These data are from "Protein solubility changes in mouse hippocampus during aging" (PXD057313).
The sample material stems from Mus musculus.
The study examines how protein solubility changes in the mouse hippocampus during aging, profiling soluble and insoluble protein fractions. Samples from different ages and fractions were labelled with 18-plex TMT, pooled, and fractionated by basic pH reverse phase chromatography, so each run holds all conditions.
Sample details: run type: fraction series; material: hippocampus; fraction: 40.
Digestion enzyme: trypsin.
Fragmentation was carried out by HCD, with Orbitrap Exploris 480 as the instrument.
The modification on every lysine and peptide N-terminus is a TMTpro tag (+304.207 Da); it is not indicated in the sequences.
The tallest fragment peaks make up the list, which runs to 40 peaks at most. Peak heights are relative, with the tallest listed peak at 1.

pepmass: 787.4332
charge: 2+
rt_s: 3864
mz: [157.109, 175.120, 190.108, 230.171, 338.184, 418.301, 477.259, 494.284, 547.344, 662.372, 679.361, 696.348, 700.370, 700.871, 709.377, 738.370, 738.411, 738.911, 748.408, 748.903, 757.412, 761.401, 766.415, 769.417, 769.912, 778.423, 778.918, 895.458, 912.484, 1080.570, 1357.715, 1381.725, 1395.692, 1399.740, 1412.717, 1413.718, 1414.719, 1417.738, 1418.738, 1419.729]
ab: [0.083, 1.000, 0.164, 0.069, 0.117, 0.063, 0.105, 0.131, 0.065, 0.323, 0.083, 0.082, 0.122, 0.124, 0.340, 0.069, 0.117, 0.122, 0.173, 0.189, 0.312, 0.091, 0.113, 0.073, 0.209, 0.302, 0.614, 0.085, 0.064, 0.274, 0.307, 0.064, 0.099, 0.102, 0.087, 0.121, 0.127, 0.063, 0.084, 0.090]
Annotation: 175.12: y1 +R; 494.28: y3 +YR; 912.48: y6 +FRD; 418.30: b1 +L; 547.34: b2 +E; 662.37: b3 +D; 1080.57: b6 +FRD; 1399.74: b8 +YR; 700.37: b8 2+; 157.11: y1-H2O; 477.26: y3-NH3; 895.46: y6-NH3; 1381.73: b8-H2O; 778.42: p-H2O 2+; 778.92: p-NH3 2+; 700.87: b8 2+ isotope
Interpretation: LEDFRDYRR (confidence 90%)
Calculated monoisotopic mass: 1572.8333 Da
Matched intensity: 52%
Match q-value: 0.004
Observed mass: 1572.852 Da
Stretches of unproven order: F4-D6, Y7-R8